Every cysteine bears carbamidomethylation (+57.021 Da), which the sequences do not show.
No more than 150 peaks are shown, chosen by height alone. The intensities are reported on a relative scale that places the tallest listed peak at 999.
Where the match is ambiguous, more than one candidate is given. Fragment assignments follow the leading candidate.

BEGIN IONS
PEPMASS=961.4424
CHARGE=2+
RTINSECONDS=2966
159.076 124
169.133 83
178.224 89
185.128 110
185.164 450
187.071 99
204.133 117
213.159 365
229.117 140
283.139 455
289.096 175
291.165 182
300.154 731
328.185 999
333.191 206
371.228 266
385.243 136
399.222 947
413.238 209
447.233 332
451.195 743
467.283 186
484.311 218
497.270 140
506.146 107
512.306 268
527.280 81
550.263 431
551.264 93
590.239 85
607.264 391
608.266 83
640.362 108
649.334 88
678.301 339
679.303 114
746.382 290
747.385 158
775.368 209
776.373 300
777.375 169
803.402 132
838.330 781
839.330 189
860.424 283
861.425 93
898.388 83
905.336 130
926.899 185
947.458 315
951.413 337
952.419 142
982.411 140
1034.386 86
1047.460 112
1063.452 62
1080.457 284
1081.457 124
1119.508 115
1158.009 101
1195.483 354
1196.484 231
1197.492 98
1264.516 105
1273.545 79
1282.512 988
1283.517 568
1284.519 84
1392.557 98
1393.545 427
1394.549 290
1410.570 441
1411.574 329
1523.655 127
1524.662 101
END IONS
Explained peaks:
| m/z | ion |
|---|---|
| 333.191 | y2 +WK |
| 447.233 | y3 +N |
| 607.264 | y4 +C |
| 678.301 | y5 +A |
| 838.330 | y6 +C |
| 951.413 | y7 +L |
| 1080.457 | y8 +E |
| 1195.483 | y9 +D |
| 1282.512 | y10 +S |
| 1410.570 | y11 +Q |
| 1523.655 | y12 +L |
| 213.159 | b2 +VL |
| 328.185 | b3 +D |
| 399.222 | b4 +A |
| 512.306 | b5 +L |
| 640.362 | b6 +Q |
| 590.239 | y4-NH3 |
| 1392.557 | y11-H2O |
| 1393.545 | y11-NH3 |
| 185.164 | a2 |
| 371.228 | a4 |
| 484.311 | a5 |
| 185.128 | internal-AL |
| 187.071 | internal-DA |
| 229.117 | internal-LD |
| 300.154 | internal-LDA |
| 413.238 | internal-LDAL |
| 506.146 | internal-CACN |
| 608.266 | y4+i |
| 679.303 | y5+i |
| 839.330 | y6+i |
| 952.419 | y7+i |
| 1081.457 | y8+i |
| 1196.484 | y9+i |
| 1197.492 | y9+2i |
| 1283.517 | y10+i |
| 1284.519 | y10+2i |
| 1394.549 | y11-NH3+i |
| 1411.574 | y11+i |
| 1524.662 | y12+i |
Candidate: VLDALQSDELCACNWK
Match confidence: high, 99%
Calculated mass: 1920.8710 Da | Error: -0.4 ppm | Explained intensity: 67% | Bonds covered: 13 of 15 | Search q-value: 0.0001 | Protein match: Alkyl hydroperoxide reductase C (MSMEG_4891, A0R1V9) | Taxon: Mycolicibacterium smegmatis | Measured neutral mass: 1920.870 Da
Likely also present: SAYPGQITSNMFCAGYLEGGKDSCQGDSGGPVVCSGK (4+, m/z 961.17): b2 159.076, y2 204.133, y3 291.165, y4 451.195, y5 550.263, y6 649.334, y7 746.382, y8 803.402, y9 860.424, y10 947.458, y12 1119.508

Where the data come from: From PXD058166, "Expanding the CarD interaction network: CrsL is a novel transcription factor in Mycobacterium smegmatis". Species: Mycolicibacterium smegmatis. Sample conditions: material: cells; genotype: ApeB-FLAG; treatment: anhydrotetracycline induction; dose: 10 ng/mL anhydrotetracycline; time: stationary phase (24 h); medium: Middlebrook 7H9 with 0.2% glycerol and 0.05% Tween 80; extract: anti-FLAG immunoprecipitation eluate. The peptides come from proteins digested with trypsin. Acquired on Orbitrap Fusion Lumos with HCD.